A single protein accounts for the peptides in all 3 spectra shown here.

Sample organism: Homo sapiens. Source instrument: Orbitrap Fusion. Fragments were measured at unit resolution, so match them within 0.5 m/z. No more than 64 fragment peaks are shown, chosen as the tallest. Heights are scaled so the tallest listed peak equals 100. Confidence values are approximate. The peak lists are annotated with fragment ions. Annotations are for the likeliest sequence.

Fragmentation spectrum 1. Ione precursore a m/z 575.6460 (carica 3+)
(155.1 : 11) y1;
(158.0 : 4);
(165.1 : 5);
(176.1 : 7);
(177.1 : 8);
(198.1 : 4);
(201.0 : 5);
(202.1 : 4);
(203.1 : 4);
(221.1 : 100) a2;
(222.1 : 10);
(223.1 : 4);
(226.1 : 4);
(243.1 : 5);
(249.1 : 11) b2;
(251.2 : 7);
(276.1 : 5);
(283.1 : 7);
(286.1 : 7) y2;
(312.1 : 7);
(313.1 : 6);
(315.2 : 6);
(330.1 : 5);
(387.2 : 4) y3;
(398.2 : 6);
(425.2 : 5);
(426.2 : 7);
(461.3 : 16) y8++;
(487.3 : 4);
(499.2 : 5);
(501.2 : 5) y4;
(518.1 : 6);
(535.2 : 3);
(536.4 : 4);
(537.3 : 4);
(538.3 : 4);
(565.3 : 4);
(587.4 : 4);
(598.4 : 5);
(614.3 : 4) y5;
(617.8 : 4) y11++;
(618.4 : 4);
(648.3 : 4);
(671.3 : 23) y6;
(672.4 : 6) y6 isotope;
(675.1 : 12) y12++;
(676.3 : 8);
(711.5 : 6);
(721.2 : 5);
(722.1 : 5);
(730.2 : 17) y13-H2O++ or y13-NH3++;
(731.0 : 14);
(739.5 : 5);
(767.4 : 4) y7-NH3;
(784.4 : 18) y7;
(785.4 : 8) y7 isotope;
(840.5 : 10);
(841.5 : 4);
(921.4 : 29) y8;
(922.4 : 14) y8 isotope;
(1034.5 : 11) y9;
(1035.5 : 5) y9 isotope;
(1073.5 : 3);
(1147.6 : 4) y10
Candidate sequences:
- TFQNSLIHLGLNTMK(+8) (prob. 0.99)

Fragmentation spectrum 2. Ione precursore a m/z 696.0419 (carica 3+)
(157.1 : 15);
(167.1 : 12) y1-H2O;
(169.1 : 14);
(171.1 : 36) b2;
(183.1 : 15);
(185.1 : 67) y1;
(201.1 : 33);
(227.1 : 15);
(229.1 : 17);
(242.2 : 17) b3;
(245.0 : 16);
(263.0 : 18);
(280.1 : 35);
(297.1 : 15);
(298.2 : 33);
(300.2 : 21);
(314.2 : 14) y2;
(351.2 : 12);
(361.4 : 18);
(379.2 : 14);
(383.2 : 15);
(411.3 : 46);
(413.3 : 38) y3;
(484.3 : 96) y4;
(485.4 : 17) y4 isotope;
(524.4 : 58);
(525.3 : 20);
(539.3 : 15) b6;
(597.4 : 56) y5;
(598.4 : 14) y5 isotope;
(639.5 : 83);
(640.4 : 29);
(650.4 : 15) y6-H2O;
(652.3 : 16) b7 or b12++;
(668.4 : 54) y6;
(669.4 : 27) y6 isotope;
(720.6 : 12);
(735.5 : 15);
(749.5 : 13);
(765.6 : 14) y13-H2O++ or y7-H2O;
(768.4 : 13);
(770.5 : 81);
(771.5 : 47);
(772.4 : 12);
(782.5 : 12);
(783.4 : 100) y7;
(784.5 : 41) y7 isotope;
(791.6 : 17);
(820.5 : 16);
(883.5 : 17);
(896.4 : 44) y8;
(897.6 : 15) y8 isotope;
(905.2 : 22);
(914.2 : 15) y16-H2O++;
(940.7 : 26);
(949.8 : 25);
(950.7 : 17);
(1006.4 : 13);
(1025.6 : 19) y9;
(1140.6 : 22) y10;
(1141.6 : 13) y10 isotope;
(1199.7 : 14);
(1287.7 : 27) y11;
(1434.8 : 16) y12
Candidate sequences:
- AVAPSIIFFDELDALAVER(+10) (prob. 0.99)

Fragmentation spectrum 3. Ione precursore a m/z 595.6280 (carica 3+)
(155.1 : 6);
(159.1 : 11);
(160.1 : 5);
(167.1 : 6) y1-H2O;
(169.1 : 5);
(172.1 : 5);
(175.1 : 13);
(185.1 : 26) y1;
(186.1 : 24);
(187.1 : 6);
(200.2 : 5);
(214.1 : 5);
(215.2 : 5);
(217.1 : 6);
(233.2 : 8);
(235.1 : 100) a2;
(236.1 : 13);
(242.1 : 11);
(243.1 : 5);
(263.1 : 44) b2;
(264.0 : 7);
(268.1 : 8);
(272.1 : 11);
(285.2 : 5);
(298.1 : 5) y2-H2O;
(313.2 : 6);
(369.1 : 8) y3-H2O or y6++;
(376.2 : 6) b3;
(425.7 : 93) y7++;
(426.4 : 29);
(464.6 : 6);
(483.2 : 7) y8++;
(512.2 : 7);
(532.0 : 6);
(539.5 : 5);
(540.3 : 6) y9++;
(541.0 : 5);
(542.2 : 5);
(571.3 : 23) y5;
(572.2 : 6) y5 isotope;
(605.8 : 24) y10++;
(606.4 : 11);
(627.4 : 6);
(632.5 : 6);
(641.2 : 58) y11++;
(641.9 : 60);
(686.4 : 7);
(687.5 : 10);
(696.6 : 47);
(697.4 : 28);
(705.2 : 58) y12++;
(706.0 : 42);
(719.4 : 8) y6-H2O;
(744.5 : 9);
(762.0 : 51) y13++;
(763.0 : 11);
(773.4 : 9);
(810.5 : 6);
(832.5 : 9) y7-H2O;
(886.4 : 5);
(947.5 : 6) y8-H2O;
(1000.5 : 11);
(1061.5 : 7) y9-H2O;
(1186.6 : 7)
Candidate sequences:
- DFLQAMNDIR(+10)PSAMR(+10) (prob. 0.99)

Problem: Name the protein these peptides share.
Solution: ATPase family gene 2 protein homolog A (AFG2A, Q8NB90).

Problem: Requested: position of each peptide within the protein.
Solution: TFQNSLIHLGLNTMK (62-76), DFLQAMNDIRPSAMR (601-615), AVAPSIIFFDELDALAVER (718-736).

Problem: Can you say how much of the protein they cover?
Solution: Coverage by residue: 49 of 893 (5%).